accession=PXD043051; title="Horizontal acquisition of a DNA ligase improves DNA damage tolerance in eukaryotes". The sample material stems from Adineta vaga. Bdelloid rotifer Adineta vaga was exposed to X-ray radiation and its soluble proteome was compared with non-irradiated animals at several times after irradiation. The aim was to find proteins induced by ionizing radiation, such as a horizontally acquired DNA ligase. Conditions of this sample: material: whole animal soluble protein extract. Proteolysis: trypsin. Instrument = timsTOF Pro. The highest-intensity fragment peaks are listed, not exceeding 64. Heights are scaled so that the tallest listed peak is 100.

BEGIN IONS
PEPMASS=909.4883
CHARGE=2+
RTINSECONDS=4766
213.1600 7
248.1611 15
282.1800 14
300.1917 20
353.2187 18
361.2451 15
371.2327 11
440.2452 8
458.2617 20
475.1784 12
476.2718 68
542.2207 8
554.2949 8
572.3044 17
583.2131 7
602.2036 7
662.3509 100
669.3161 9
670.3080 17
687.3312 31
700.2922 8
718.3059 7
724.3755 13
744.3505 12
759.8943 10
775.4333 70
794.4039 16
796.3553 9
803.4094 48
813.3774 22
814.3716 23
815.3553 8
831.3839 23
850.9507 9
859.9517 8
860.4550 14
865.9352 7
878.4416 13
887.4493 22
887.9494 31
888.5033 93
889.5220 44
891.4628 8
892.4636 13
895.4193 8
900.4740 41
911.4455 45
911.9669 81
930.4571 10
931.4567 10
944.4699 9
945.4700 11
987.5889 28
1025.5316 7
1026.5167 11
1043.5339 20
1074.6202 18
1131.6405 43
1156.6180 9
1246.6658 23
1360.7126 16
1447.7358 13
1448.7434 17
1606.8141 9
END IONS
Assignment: VLSASNDGSVLLWDITK
P(correct): 99%
Elemental formula: C81H132N20O27
Monoisotopic mass: 1816.9571 Da
Backbone bonds with an ion: 15 of 16
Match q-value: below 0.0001
Measured neutral mass: 1816.962 Da
Order taken from the database: T16-K17
Fragment ions:
213.1600 b2
248.1611 y2
282.1800 b3-18
300.1917 b3
353.2187 b4-18
361.2451 y3
371.2327 b4
458.2617 b5
476.2718 y4
554.2949 b6-18
572.3044 b6
662.3509 y5
669.3161 b7-18
670.3080 b7-17
687.3312 b7
724.3755 y13^2
744.3505 b8
759.8943 y14^2
775.4333 y6
794.4039 y15-18^2
803.4094 y15^2
813.3774 b9-18
831.3839 b9
850.9507 y16-18^2
859.9517 y16^2
860.4550 y16^2 isotope
900.4740 precursor-18^2
930.4571 b10
931.4567 b10 isotope
987.5889 y8
1025.5316 b11-18
1026.5167 b11-17
1043.5339 b11
1074.6202 y9
1131.6405 y10
1156.6180 b12
1246.6658 y11
1360.7126 y12
1447.7358 y13
1448.7434 y13 isotope